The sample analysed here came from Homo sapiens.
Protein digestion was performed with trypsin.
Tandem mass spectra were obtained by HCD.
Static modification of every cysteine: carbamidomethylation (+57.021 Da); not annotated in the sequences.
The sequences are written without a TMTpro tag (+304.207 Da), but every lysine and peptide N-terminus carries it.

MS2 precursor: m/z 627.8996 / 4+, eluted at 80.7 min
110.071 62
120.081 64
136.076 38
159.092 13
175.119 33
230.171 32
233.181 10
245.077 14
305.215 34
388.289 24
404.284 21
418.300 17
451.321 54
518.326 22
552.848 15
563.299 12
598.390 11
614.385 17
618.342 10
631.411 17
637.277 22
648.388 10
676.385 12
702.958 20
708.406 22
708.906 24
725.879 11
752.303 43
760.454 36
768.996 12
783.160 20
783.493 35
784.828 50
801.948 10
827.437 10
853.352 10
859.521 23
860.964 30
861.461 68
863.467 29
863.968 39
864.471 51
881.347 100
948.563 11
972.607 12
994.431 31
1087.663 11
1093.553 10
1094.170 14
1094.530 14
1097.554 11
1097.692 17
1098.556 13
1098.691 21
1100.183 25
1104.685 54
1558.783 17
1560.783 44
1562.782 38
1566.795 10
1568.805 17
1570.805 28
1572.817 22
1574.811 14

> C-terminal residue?
Arginine, symbol R.

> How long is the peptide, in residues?
Number of residues: 13.

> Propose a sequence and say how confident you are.
VNLEVIKPWITKR
Estimated confidence: near certain

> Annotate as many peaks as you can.
  159.092 imm(W)
  175.119 y1
  305.215 tag ion
  404.284 b1
  518.326 b2
  552.848 y6^2+
  614.385 b3-17
  631.411 b3
  702.958 b7^2+
  760.454 b4
  768.996 y7^2+
  859.521 b5
  972.607 b6
  1087.663 y6-17
  1104.685 y6

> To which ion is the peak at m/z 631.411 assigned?
m/z 631.411 is identified as b3, representing the first 3 residues (VNL), charge 1+.

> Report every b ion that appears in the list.
b1, b2, b3, b4, b5, b6 and b7.

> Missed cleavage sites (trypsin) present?
The missed-cleavage count is 1, with no cut after K12.